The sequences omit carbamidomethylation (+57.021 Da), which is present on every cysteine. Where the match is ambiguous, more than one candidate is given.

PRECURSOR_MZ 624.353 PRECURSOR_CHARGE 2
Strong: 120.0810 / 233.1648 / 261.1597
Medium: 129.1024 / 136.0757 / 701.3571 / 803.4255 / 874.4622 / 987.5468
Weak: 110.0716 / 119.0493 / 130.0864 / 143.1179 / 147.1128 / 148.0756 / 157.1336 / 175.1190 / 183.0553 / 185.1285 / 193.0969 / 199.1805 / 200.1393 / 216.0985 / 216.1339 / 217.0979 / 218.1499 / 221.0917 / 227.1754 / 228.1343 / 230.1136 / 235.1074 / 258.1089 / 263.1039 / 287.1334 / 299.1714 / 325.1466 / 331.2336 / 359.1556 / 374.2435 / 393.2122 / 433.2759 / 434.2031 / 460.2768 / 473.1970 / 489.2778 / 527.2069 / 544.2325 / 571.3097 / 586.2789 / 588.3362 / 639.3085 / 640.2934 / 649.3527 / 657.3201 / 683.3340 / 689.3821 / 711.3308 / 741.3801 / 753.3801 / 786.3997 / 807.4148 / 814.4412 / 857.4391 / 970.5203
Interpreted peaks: 120.08 -> immonium F | 129.10 -> y1-H2O | 130.09 -> y1-NH3 | 147.11 -> y1 | 157.13 -> internal-LA-CO | 185.13 -> internal-LA | 199.18 -> internal-IL-CO | 200.14 -> y2-H2O | 216.10 -> internal-NT | 218.15 -> y2 | 227.18 -> internal-IL | 230.11 -> internal-TQ | 233.16 -> a2 | 258.11 -> internal-QE | 261.16 -> b2 | 287.13 -> internal-ANT | 299.17 -> internal-LAN | 331.23 -> y3 | 359.16 -> internal-TQE | 374.24 -> b3 | 393.21 -> y7-H2O++ | 460.28 -> y4 | 473.20 -> internal-NTQE | 571.31 -> y5-NH3 | 588.34 -> y5 | 689.38 -> y6 | 786.40 -> y7-NH3 | 803.43 -> y7 | 857.44 -> y8-NH3 | 874.46 -> y8 | 970.52 -> y9-NH3 | 987.55 -> y9
Potential peptides:
1. FILANTQELAK - 0.99
Monoisotopic mass: 1246.6921 Da
Explained intensity: 74%
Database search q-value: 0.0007
Neutral mass: 1246.691 Da
Order not shown by the fragments: F1-I2

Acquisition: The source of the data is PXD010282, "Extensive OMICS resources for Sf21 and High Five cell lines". The study's record names Spodoptera frugiperda and Trichoplusia ni. Conditions of this sample: strain: Sf21; material: cells; extract: tryptic peptides, high pH reversed-phase prefractionated; method: MaxQuant Andromeda peak list, HCD FTMS. Protease used: trypsin. Multiply charged fragments may be listed at their singly charged m/z, since the data were charge-deconvoluted.